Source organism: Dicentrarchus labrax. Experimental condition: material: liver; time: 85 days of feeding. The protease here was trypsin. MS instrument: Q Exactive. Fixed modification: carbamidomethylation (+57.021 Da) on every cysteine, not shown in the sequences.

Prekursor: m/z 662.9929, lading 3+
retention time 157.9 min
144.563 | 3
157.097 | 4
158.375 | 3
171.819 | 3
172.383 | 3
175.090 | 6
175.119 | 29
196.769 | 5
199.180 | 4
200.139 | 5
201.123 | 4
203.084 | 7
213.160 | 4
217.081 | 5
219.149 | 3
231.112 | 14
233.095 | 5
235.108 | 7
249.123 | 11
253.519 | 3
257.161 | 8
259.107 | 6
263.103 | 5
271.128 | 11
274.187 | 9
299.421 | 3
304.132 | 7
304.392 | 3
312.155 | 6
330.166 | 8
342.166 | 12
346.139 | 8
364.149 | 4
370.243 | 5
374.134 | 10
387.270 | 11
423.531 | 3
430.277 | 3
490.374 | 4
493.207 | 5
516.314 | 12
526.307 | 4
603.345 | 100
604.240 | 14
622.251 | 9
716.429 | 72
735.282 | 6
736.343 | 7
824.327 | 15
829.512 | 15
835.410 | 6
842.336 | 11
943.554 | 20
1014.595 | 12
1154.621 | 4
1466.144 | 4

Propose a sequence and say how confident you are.
EFDFTMAMANLISELVR
Reliability: 99%

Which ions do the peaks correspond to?
internal-MA-CO 175.090; y1 175.119; internal-IS 201.123; internal-MA 203.084; internal-LV 213.160; internal-SE 217.081; internal-TM 233.095; internal-FD-CO 235.108; a2 249.123; y2-NH3 257.161; b2-H2O 259.107; internal-FD 263.103; y2 274.187; internal-TMA 304.132; internal-ISE-H2O 312.155; internal-ISE 330.166; a3 364.149; y3-NH3 370.243; b3-H2O 374.134; y3 387.270; y4 516.314; y5 603.345; b5-H2O 622.251; y6 716.429; b7-H2O 824.327; y7 829.512; b7 842.336; y8 943.554; y9 1014.595